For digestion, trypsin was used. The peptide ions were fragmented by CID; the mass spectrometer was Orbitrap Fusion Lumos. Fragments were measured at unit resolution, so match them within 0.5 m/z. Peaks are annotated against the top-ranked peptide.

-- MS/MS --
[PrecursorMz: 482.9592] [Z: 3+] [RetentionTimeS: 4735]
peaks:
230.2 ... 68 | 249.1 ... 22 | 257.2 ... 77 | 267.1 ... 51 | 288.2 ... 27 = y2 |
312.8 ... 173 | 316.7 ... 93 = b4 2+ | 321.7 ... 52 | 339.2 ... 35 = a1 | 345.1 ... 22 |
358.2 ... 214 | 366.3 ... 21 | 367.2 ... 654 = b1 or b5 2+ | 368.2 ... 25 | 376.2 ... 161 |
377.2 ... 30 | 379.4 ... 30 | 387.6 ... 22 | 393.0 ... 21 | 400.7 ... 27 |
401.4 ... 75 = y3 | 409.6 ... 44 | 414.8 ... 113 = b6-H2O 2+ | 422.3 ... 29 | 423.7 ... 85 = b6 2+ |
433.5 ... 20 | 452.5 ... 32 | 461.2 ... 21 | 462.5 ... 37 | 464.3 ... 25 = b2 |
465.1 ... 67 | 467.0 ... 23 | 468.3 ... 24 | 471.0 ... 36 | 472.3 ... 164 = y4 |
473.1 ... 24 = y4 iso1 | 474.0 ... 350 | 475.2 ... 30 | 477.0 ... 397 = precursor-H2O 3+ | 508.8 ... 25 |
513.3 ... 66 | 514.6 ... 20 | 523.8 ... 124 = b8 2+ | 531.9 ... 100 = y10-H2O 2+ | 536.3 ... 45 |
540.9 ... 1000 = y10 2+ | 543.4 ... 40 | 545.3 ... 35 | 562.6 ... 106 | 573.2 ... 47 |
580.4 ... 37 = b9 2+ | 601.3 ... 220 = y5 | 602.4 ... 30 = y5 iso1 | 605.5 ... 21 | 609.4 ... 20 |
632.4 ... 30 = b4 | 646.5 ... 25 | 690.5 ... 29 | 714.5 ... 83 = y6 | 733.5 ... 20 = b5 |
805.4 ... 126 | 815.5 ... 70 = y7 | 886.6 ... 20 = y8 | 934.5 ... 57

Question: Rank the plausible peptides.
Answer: [TMT6plex]-HPPATLEAIIR (high)

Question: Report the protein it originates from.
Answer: Lysine-specific demethylase 5C (KDM5C, P41229), residues 997 to 1007; it is shared, with other genes numbering 1.

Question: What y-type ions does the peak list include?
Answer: y2, y3, y4, y5, y6, y7, y8 and y10.

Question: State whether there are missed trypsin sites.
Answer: Zero.